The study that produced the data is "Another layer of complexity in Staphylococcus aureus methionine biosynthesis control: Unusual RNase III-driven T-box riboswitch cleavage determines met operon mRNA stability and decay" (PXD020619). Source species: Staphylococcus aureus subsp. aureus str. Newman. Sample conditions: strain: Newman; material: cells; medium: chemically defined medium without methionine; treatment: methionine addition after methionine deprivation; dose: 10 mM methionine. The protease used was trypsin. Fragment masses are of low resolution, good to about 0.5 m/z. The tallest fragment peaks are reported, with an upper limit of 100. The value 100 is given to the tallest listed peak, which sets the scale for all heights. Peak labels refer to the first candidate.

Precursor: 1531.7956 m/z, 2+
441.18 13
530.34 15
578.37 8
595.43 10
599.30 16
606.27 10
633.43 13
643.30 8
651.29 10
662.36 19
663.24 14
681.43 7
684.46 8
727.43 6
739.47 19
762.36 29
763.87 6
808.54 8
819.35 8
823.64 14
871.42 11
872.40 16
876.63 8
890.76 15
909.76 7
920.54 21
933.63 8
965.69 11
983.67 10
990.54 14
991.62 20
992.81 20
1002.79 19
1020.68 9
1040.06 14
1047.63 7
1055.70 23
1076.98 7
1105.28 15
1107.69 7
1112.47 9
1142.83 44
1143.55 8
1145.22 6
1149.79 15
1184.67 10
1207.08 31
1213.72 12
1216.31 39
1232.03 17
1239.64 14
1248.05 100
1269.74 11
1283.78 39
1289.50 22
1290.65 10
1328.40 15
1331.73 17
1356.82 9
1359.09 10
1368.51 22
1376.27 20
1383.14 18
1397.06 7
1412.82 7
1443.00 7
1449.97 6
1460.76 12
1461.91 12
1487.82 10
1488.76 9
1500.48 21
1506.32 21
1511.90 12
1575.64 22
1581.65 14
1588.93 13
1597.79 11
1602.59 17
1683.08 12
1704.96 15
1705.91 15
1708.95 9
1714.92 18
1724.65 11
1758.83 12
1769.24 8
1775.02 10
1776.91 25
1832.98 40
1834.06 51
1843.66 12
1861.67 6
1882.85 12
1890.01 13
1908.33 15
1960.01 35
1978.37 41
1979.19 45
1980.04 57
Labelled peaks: 530.34: y4; 643.30: y5; 871.42: y7; 1055.70: y9; 1184.67: y10; 1331.73: y11; 1460.76: y12; 1575.64: y13; 1704.96: y14; 1832.98: y16; 1142.83: y20^2; 1248.05: y22^2; 1020.68: b10; 1487.82: b15; 1443.00: y12-18; 1758.83: y15-17; 762.36: b8-17; 1002.79: b10-18; 1213.72: b12-17; 1269.74: b13-18; 1714.92: b17-17; 992.81: a10; 1461.91: y12 13C; 1488.76: b15 13C; 1705.91: y14 13C; 1834.06: y16 13C
Candidates:
  LQANAAPIQLPIGAEDEFEAIIDLVEM(+15.99)K(+8.01)	90%
Theoretical neutral mass: 3061.5773 Da
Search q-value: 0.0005
Protein's organism: Staphylococcus aureus
Stretches of unproven order: L1-A6, P7-I8, Q9-L10, P11-I12, G13-A14, A20-I21, I22-D23, V25-K28